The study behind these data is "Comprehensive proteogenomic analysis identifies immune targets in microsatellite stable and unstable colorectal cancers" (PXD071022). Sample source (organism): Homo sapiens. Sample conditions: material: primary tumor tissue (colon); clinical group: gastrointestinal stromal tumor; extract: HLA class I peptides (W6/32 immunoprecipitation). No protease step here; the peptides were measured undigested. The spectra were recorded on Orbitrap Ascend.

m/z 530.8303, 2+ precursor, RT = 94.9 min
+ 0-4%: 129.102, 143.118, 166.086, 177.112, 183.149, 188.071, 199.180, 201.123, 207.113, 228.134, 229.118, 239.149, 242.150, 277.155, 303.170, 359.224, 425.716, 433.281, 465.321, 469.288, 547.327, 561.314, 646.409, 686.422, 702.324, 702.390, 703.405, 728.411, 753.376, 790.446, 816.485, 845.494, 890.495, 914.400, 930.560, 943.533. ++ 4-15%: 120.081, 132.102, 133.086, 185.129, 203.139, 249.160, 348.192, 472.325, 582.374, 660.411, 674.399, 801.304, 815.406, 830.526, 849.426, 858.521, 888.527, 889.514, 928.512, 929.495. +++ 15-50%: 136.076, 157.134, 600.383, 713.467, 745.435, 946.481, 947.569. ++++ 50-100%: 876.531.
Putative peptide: LAYLQRIAL (0.99)
PTMs: none; Chemical formula: C50H85N13O12; Precursor error: +1.9 ppm; Bond coverage: 8 of 8; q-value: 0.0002; Precursor neutral mass: 1059.646 Da
Assigned peaks: 132.102: y1, 203.139: y2, 472.325: y4, 600.383: y5, 713.467: y6, 876.531: y7, 947.569: y8, 185.129: b2, 348.192: b3, 745.435: b6, 858.521: b7, 728.411: b6-17, 157.134: a2, 830.526: a7, 242.150: internal LQ, 249.160: internal YL-28, 277.155: internal YL, 469.288: internal QRIA, 561.314: internal YLQR, 136.076: immonium Y